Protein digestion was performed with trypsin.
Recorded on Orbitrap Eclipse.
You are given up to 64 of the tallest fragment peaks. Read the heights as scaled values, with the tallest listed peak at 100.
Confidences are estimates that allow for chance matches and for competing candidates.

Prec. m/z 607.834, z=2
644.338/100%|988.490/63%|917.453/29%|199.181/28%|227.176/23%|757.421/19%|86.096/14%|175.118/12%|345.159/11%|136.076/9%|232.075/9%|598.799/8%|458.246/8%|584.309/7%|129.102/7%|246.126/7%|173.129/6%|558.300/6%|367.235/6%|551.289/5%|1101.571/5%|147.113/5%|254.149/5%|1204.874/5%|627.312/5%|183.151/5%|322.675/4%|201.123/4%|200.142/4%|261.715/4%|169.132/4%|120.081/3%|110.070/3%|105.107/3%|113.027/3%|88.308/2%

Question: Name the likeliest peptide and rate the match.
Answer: LLAC(cam)LPATAER, probability 0.99

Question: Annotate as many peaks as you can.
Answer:
86.096 → Imm-L/I
175.118 → y1
199.181 → a2
227.176 → b2
232.075 → int AC(cam)
322.675 → y6^2+
345.159 → int LAC(cam)
458.246 → b4
551.289 → y10^2+
627.312 → y6-NH3
644.338 → y6
757.421 → y7
917.453 → y8
988.490 → y9
1101.571 → y10

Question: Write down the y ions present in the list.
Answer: y1, y6, y7, y8, y9 and y10.

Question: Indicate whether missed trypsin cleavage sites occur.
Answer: No missed sites.

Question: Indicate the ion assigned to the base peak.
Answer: At m/z 644.338: y6, corresponding to the last 6 residues (PATAER), charge 1+.